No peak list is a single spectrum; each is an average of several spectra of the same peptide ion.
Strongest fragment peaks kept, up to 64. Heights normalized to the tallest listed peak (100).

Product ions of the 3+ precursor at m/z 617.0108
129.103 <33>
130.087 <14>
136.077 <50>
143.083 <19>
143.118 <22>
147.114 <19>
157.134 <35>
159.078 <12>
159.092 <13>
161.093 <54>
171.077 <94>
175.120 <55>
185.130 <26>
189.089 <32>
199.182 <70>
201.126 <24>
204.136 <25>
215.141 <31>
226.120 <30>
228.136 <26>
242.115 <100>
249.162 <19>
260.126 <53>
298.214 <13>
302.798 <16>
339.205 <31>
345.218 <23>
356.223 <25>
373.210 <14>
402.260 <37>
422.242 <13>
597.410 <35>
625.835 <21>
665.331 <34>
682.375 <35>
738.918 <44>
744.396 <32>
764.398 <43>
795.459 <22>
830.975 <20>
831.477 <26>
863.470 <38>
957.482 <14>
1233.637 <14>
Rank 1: TSAILLYLEQLSDARR
Probability: 0.90
Formula: C81H137N23O26 | Calculated monoisotopic mass: 1848.0105 Da | Backbone bonds with an ion: 7 of 15 | Protein: Peptidyl-lysine N-acetyltransferase PatZ (patZ, P76594) | Organism: Escherichia coli
Explained peaks: 136.077 (immonium Y); 157.134 (int(AI-CO)); 159.078 (int(SA)); 161.093 (a2); 171.077 (b2-H2O); 175.120 (y1); 185.130 (int(AI)); 189.089 (b2); 201.126 (int(LS)); 242.115 (b3-H2O); 260.126 (b3); 298.214 (int(AIL)); 345.218 (a4); 373.210 (b4); 402.260 (y3); 625.835 (y10 2+); 682.375 (y11 2+); 738.918 (y12 2+); 795.459 (y13 2+); 830.975 (y14 2+); 831.477 (y14 2+ iso1); 957.482 (y8-NH3); 1233.637 (y10-NH3)

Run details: Species: Escherichia coli. The fragmentation method was HCD.